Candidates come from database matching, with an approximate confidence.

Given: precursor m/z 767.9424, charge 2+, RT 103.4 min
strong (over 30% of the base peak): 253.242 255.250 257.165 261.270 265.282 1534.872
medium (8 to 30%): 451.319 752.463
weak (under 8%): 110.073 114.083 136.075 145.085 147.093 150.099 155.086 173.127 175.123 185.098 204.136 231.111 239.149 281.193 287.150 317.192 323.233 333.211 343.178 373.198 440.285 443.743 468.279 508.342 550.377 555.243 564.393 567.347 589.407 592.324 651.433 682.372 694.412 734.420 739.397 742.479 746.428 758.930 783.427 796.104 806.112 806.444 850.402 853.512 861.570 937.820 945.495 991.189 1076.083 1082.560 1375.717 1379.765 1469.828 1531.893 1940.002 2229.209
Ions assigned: 136.075 = imm. Y, 440.285 = a_1, 451.319 = y_1, 468.279 = b_1, 508.342 = y_2, 567.347 = b_2, 682.372 = b_3, 752.463 = y_4, 758.930 = prec-H2O++, 783.427 = b_4, 853.512 = y_5, 1534.872 = prec
Interpretation: [TMTpro]-YVDTPFGK[TMTpro]
Match probability: 90%
Could also be: -
Calculated monoisotopic mass: 1533.8688 Da
Precursor error: +0.9 ppm
Bond coverage: 6 of 7
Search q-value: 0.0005
Residues the ladder does not order: P5-F6

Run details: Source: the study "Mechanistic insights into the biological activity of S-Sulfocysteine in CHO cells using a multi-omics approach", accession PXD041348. The sample derives from Cricetulus griseus. Sample conditions: run type: fraction series; strain: CHO-K1 GS; material: cells; extract: tryptic peptides, high pH reversed-phase fraction; fraction: fraction 3. Protein cleavage by trypsin. Instrument = timsTOF Pro.